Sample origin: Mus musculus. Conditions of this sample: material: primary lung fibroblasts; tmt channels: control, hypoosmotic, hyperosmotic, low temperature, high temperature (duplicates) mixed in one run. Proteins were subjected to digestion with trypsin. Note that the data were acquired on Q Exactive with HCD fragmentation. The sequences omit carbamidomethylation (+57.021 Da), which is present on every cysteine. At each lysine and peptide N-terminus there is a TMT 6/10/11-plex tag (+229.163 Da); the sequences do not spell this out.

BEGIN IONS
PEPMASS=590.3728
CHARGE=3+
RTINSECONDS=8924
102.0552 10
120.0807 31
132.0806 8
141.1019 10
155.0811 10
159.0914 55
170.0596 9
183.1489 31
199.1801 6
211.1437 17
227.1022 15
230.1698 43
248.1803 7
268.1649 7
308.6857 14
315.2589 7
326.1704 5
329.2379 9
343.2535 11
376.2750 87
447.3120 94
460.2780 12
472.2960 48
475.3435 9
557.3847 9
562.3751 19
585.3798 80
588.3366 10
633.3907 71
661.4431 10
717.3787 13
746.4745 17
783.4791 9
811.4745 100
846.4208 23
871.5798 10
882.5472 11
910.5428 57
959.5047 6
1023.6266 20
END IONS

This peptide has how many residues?
Peptide length = 11 residues.

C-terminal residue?
It is lysine (K).

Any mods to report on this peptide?
Nope.

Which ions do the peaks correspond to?
376.2750 y1 +K, 447.3120 y2 +A, 633.3907 y3 +W, 746.4745 y4 +L, 343.2535 b1 +I, 472.2960 b2 +E, 585.3798 b3 +I, 811.4745 b5 +PE, 910.5428 b6 +V, 1023.6266 b7 +L, 308.6857 y3-NH3 2+, 315.2589 a1, 557.3847 a3, 783.4791 a5, 882.5472 a6, 183.1489 internal IP-CO, 211.1437 internal IP, 227.1022 internal PE, 326.1704 internal PEV, 102.0552 immonium E, 159.0914 immonium W, 230.1698 intact tag

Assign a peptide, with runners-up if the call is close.
1) IEIPEVLLWAK [secure]
Another precursor seems to contribute: VMQEEIFGPILPIVSVK, 4+, precursor 590.10. Ions: 460.2780 b2, 475.3435 y2, 562.3751 y3, 588.3366 b3, 661.4431 y4, 717.3787 b4, 846.4208 b5, 871.5798 y6, 959.5047 b6